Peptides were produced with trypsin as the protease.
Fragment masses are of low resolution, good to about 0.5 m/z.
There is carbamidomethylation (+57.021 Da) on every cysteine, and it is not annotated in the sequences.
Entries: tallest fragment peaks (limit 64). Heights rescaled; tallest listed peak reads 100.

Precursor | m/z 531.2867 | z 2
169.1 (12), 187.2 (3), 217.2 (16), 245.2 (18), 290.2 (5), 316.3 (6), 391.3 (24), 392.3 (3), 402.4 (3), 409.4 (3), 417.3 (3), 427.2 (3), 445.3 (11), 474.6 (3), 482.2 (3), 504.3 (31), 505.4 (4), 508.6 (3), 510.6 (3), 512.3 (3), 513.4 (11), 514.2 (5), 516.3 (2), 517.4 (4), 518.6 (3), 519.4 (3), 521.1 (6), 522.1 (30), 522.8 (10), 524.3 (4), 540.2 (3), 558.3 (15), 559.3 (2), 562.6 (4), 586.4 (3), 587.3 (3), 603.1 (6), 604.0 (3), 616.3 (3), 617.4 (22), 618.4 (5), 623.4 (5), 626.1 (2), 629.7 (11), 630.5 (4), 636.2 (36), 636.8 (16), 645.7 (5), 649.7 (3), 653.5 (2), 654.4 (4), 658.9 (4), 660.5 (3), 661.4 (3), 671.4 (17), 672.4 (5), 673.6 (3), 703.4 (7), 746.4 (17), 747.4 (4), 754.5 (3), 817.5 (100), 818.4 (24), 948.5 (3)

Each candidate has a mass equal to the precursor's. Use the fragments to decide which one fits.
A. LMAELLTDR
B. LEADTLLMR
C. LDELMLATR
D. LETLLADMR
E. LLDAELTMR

(A)

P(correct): 99%
Interpreted peaks: 290.2 is y2, 391.3 is y3, 504.3 is y4, 617.4 is y5, 746.4 is y6, 817.5 is y7, 948.5 is y8, 245.2 is b2, 316.3 is b3, 445.3 is b4, 558.3 is b5, 671.4 is b6, 427.2 is b4-H2O, 754.5 is b7-H2O, 217.2 is a2, 522.1 is p-H2O^2, 392.3 is y3 isotope, 505.4 is y4 isotope, 559.3 is b5 isotope, 618.4 is y5 isotope, 672.4 is b6 isotope, 747.4 is y6 isotope, 818.4 is y7 isotope